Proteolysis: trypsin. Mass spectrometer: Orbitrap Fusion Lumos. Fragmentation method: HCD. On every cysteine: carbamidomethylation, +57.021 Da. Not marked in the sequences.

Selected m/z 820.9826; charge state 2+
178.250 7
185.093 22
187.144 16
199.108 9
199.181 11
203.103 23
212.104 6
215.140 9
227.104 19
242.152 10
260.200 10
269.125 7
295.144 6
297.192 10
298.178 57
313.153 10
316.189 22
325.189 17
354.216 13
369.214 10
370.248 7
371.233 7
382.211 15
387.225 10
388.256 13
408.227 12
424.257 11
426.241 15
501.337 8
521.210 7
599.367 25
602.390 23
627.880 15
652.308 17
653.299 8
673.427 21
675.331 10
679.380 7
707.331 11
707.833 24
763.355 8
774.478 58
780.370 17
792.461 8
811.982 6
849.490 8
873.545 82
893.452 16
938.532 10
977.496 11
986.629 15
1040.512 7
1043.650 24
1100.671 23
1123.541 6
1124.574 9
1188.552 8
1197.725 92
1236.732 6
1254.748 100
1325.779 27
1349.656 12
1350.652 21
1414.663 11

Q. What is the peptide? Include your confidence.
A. TTLAGPGGIVTATIQLK, probability 99%

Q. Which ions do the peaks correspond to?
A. {"1254.75": "y13", "1197.73": "y12", "873.55": "y8", "774.48": "y7", "298.18": "b3-18", "1325.78": "y14", "599.37": "y12(2+)", "1043.65": "y10", "1100.67": "y11", "203.10": "b2", "602.39": "y5", "185.09": "b2-18", "316.19": "b3", "673.43": "y6", "325.19": "int(PGGI)", "187.14": "int(TL-28)", "986.63": "y9", "426.24": "b5-18", "627.88": "y13(2+)", "388.26": "y3", "424.26": "int(PGGIV)", "387.23": "b4", "260.20": "y2", "242.15": "int(IQ)", "369.21": "b4-18", "215.14": "int(TL)", "501.34": "y4", "849.49": "b10-18", "371.23": "y3-17", "269.13": "int(GPGG)", "370.25": "y3-18", "811.98": "p-18(2+)", "212.10": "int(GPG)", "1236.73": "y13-18"}